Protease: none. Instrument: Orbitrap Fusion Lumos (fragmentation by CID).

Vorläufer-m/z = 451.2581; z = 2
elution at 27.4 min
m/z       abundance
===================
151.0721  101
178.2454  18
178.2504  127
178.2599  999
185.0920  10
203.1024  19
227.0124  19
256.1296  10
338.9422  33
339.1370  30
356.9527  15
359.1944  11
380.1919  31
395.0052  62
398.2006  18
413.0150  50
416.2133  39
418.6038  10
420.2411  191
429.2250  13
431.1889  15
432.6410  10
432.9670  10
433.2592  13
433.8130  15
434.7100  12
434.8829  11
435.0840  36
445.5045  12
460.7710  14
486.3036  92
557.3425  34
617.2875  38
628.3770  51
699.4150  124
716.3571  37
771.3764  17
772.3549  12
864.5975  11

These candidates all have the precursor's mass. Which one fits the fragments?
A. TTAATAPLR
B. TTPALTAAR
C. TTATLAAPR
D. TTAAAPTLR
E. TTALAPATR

(D)
How many b and y ions match? 4 for A, 2 for B, 3 for C, 6 for D and 3 for E.

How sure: confident
Fragment ions: b2-18 (185.0920), b2 (203.1024), b3-18 (256.1296), b5-18 (398.2006), b5 (416.2133), y4 (486.3036), y5 (557.3425), y6 (628.3770), y7 (699.4150)